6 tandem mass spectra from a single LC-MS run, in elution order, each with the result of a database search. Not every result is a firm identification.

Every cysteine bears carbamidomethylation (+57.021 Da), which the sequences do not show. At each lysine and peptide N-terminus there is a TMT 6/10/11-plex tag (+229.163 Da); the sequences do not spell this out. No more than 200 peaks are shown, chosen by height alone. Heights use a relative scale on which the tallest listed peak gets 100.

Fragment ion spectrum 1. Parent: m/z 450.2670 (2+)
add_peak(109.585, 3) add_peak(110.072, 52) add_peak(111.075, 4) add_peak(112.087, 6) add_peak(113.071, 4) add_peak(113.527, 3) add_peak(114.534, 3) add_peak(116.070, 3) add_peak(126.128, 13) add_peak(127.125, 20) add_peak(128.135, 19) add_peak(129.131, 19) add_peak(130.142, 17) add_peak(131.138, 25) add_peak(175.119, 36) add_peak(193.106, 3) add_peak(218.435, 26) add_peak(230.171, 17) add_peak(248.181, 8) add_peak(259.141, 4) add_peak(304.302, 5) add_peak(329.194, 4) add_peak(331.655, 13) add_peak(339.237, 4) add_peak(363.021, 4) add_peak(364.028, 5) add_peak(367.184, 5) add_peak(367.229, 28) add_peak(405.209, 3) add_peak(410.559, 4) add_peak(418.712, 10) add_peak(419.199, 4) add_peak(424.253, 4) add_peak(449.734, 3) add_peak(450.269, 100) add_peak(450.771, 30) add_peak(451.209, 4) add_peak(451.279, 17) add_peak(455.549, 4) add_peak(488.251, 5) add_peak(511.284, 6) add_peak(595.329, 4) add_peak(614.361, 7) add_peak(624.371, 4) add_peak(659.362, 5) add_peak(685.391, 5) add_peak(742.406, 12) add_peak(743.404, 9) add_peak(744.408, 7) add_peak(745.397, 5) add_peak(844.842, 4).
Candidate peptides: no reliable match

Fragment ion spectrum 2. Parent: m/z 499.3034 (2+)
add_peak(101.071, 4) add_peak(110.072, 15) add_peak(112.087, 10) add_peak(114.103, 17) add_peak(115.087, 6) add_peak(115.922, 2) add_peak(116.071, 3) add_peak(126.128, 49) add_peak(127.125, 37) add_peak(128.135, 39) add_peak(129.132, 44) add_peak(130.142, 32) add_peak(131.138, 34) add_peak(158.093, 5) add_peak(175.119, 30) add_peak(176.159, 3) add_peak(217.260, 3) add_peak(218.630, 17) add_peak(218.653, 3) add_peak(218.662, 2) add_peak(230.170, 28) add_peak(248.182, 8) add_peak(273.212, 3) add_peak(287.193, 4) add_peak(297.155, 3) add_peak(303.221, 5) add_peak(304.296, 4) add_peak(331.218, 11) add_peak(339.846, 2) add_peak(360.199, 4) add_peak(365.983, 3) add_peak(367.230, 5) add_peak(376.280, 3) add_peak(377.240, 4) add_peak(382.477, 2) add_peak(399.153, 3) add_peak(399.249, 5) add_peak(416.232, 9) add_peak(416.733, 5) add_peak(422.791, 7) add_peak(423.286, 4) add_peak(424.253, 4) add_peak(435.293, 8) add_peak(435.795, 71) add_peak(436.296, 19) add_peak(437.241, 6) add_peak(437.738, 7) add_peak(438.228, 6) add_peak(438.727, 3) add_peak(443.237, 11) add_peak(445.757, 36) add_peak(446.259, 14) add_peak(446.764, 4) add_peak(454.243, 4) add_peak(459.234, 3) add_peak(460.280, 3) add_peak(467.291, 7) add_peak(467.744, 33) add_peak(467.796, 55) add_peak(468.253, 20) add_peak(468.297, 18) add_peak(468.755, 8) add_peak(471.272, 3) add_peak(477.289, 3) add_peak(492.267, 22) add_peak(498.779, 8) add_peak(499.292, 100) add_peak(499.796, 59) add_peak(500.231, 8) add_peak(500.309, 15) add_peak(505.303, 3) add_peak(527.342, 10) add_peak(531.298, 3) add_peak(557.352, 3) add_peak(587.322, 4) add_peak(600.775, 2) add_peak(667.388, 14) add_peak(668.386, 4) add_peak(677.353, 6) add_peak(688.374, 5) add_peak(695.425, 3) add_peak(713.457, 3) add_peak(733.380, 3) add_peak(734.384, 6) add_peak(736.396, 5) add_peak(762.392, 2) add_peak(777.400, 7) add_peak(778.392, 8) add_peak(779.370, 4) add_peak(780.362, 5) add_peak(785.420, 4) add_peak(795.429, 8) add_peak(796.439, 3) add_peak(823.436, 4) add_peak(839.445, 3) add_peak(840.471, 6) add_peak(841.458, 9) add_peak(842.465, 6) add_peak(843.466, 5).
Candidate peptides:
#1 TPVPAQR (confidence 45%)
Annotated peaks:
Imm-Q 101.071
Imm-R-NH3 112.087
reporter 126.128
reporter 127.125
reporter 128.135
reporter 129.132
reporter 130.142
reporter 131.138
y1-NH3 158.093
y1 175.119
cleaved tag 230.170
a1 303.221
b1 331.218
y4-NH3 454.243
y4 471.272
b3 527.342
y6 667.388
y6 M+1 668.386
b5 695.425

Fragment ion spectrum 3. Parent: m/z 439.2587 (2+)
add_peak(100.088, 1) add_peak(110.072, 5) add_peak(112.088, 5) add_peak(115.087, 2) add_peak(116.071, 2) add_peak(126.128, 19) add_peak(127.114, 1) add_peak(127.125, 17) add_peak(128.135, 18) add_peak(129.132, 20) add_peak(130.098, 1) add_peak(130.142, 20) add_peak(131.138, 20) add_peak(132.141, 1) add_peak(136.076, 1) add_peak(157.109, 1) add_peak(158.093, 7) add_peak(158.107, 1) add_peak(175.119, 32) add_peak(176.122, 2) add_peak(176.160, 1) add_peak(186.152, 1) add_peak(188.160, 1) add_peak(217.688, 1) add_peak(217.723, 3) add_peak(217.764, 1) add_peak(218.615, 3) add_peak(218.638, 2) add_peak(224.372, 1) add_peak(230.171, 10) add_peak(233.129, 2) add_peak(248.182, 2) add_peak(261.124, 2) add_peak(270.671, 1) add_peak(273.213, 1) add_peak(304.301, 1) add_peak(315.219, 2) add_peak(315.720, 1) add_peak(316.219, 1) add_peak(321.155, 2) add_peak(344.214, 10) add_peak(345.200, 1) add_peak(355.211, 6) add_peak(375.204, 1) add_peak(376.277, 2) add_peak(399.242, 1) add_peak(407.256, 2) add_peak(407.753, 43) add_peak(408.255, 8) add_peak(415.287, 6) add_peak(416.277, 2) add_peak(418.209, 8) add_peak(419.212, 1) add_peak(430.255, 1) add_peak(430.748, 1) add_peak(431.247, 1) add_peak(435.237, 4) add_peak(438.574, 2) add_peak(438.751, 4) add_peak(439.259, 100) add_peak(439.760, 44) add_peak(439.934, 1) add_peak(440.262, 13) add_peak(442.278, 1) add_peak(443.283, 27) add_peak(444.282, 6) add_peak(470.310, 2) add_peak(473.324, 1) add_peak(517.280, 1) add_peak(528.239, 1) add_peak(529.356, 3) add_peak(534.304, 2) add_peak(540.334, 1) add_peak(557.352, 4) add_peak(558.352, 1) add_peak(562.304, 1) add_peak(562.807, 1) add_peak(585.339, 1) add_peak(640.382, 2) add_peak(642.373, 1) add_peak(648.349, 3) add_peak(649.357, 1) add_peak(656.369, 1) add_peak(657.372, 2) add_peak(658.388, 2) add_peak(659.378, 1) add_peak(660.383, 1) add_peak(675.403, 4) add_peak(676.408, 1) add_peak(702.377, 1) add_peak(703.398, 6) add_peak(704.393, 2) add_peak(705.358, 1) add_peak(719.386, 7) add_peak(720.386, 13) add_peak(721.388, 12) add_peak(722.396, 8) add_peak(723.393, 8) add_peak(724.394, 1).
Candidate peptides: unassigned

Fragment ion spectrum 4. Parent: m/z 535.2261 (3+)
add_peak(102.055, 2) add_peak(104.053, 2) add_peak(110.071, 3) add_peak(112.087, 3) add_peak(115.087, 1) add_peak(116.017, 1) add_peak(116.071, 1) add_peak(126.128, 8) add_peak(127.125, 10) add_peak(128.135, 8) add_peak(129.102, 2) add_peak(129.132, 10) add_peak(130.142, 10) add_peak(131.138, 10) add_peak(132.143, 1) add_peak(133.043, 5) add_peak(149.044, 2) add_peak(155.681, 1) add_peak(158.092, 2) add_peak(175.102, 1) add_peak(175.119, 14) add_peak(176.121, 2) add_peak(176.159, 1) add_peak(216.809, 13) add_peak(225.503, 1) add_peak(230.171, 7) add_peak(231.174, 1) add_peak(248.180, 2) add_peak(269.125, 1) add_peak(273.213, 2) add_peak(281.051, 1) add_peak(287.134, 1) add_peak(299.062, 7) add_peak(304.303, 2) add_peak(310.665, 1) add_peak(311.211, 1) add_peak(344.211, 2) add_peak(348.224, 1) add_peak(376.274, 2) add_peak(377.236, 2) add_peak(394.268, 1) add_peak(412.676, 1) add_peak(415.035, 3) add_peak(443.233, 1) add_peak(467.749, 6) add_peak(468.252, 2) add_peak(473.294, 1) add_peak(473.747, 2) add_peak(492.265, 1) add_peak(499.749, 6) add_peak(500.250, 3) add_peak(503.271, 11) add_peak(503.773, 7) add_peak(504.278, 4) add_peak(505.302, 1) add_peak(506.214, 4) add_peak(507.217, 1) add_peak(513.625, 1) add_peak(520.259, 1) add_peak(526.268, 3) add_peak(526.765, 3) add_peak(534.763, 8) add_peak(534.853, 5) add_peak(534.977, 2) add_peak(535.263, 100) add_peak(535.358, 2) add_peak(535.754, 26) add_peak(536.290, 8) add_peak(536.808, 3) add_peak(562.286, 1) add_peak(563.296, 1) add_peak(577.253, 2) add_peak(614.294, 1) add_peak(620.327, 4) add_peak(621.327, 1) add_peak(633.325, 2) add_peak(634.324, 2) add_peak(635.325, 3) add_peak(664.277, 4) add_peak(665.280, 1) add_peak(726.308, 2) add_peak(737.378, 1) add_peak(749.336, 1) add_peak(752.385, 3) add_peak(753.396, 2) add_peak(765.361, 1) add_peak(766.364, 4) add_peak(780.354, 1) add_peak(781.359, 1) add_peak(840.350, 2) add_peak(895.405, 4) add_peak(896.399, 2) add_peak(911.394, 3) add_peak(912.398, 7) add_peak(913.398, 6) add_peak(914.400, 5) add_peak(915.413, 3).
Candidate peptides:
#1 FQDCCSAGNCR (confidence 95%)
Backbone bonds with an ion: 8 of 10
Annotated peaks:
Imm-R-NH3 112.087
reporter 126.128
reporter 127.125
reporter 128.135
reporter 129.132
reporter 130.142
reporter 131.138
reporter M+1 132.143
Imm-C(cam) 133.043
y1-NH3 158.092
y1 175.119
y1 M+1 176.121
cleaved tag 230.171
cleaved tag M+1 231.174
b1 377.236
b2 505.302
y4 506.214
y4 M+1 507.217
y5 577.253
b3 620.327
b3 M+1 621.327
y6 664.277
y6 M+1 665.280
b4 780.354
b4 M+1 781.359

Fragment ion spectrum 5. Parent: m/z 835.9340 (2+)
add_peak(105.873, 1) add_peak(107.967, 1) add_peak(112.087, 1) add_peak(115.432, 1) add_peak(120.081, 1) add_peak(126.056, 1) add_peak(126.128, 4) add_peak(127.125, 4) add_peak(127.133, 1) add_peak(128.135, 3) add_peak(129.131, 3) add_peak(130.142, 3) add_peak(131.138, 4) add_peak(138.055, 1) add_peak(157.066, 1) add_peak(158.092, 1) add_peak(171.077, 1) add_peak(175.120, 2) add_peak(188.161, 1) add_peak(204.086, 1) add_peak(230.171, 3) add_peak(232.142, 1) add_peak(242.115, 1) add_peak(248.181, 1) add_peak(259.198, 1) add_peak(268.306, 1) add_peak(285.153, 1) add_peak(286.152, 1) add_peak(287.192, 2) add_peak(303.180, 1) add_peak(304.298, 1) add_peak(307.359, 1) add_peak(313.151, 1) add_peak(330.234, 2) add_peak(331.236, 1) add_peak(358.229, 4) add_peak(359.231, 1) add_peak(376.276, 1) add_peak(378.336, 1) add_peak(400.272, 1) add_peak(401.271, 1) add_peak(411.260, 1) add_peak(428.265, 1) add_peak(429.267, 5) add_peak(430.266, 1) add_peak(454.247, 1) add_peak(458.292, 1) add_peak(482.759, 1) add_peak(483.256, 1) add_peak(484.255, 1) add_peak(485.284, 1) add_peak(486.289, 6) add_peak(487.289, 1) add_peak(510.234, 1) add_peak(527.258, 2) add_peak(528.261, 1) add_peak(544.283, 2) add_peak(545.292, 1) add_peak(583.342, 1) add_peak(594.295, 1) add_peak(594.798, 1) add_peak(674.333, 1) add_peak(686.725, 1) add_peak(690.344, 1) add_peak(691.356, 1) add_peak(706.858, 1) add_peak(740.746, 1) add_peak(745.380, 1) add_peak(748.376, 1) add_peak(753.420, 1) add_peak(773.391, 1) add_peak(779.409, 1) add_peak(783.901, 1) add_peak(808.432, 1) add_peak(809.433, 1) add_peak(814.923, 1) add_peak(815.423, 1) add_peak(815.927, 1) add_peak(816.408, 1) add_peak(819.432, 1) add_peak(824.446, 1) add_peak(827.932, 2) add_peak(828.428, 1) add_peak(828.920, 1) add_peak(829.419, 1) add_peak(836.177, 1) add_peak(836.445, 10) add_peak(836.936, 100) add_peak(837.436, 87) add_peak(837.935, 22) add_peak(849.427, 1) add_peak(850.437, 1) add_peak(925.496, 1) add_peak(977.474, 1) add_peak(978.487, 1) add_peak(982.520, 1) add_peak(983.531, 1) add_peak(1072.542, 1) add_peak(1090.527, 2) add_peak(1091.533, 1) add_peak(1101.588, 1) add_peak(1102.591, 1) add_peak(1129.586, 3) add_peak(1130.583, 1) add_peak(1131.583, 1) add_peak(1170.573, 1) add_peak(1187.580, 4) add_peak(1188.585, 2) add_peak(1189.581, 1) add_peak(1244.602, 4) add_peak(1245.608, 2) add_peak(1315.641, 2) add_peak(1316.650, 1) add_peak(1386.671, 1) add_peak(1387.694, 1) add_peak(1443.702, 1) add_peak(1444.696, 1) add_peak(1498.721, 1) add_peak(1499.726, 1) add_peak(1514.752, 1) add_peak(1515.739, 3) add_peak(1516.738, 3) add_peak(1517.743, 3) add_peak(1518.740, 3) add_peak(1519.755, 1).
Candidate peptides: unidentified

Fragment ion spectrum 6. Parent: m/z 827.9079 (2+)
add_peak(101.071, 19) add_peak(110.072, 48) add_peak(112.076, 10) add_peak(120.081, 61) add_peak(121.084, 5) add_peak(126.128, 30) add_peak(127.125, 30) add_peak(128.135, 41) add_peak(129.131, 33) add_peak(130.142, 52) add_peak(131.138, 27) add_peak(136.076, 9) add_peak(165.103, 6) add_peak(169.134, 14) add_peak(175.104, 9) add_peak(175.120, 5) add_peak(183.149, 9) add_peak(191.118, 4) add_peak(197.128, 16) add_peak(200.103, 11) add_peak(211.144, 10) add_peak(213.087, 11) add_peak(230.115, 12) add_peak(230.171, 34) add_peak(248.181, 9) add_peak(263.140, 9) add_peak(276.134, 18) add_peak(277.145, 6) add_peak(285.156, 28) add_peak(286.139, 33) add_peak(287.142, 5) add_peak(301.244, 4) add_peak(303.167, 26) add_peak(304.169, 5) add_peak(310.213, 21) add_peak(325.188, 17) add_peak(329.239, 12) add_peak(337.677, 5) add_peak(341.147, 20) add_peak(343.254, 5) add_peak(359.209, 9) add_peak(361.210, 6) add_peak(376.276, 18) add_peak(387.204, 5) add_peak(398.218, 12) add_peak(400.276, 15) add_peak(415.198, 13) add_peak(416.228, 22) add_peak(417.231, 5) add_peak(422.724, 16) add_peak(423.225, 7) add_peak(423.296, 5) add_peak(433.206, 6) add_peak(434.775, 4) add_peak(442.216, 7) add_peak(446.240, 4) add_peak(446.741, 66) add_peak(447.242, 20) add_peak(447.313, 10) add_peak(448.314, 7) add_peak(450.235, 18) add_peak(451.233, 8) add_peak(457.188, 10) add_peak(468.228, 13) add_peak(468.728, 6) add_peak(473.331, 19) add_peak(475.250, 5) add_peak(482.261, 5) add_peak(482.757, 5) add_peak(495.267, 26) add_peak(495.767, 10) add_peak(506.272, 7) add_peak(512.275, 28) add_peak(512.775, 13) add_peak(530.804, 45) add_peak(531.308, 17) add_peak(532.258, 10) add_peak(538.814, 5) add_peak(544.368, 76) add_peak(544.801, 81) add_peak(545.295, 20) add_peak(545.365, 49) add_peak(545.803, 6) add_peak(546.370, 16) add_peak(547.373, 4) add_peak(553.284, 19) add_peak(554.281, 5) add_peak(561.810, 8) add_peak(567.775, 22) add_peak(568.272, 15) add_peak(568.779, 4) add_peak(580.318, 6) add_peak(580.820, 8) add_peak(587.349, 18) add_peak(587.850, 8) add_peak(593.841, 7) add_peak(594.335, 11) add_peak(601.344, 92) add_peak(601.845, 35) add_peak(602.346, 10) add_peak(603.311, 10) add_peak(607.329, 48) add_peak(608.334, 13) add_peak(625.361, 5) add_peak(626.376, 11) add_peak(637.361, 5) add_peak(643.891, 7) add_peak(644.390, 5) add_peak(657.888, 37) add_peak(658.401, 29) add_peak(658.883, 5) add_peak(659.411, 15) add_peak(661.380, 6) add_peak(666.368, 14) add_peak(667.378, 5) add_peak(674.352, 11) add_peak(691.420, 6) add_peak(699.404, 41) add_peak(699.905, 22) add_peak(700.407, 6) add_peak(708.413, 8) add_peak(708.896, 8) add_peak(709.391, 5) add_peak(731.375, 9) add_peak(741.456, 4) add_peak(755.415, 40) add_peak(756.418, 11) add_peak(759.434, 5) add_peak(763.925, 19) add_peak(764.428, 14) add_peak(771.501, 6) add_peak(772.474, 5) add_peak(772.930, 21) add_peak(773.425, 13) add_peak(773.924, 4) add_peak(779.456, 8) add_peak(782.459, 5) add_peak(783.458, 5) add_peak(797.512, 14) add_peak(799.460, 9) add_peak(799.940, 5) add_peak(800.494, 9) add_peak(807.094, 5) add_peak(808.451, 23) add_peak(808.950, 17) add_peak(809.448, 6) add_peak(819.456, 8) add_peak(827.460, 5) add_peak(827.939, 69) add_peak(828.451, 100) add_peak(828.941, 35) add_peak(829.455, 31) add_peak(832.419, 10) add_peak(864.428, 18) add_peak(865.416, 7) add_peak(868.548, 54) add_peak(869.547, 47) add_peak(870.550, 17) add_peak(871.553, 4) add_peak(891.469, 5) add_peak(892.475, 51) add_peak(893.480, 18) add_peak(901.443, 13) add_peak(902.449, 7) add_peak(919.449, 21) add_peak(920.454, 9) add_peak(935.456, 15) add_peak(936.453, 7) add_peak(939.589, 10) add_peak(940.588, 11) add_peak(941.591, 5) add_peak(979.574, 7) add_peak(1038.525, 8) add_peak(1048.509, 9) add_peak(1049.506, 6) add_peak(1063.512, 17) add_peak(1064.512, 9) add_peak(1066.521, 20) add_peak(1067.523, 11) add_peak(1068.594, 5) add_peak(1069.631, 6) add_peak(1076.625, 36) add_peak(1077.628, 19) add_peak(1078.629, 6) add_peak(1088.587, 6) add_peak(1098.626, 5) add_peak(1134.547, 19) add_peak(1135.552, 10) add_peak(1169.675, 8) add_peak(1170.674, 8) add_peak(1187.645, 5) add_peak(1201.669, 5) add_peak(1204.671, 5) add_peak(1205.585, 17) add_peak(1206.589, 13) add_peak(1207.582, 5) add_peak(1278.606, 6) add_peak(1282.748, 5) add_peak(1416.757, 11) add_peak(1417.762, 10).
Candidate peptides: none found

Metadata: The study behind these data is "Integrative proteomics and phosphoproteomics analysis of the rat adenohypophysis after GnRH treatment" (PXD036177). This one is from Rattus norvegicus. The sample: material: adenohypophysis; multiplexed conditions: negative control and GnRH (gonadorelin) treated. Digestion of the proteins employed trypsin. Fragmentation: HCD; instrument: Q Exactive HF.